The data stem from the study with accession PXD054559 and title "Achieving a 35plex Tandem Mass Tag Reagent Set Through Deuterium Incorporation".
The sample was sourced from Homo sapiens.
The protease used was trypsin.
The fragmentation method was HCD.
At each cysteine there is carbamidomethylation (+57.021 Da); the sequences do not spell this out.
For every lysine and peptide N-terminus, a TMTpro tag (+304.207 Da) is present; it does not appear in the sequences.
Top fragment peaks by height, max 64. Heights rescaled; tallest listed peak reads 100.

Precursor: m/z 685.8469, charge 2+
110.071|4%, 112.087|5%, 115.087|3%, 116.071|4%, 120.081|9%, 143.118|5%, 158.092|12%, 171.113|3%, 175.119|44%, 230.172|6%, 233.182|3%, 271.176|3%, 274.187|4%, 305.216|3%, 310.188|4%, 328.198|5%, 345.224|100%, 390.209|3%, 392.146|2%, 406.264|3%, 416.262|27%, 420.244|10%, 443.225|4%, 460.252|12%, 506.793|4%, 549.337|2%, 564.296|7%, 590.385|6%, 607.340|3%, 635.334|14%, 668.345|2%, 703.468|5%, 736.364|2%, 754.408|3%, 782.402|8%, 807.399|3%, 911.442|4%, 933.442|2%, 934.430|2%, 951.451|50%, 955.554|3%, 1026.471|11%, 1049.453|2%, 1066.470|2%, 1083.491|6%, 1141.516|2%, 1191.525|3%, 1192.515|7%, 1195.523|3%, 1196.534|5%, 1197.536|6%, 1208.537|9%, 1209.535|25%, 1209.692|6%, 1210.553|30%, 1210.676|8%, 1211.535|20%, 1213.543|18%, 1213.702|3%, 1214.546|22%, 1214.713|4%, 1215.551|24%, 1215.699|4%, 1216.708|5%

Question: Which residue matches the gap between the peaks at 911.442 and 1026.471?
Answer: The residue matching the gap of 115.029 is aspartate (D), residue mass 115.027.

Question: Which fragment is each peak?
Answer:
- immonium R-NH3, 112.087
- immonium F, 120.081
- GL-CO internal, 143.118
- y1-NH3, 158.092
- GL internal, 171.113
- y1, 175.119
- y2-NH3, 271.176
- intact tag, 305.216
- y3-NH3, 328.198
- y3, 345.224
- FED internal, 392.146
- b1, 420.244
- y4-NH3, 443.225
- y4, 460.252
- b3, 564.296
- a4, 607.340
- b4, 635.334
- y6, 736.364
- a5, 754.408
- b5, 782.402
- y7, 807.399
- b6, 911.442
- y9-H2O, 933.442
- y9-NH3, 934.430
- y9, 951.451
- b7, 1026.471
- b8, 1083.491

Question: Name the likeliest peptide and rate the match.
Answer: DGSAFEDGLR (confidence 99%)

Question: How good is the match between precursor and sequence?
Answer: The theoretical m/z is 685.8472, which gives an error of -0.4 ppm.

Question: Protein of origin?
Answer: Double-stranded RNA-specific adenosine deaminase (ADAR, P55265), residues 1087 to 1096.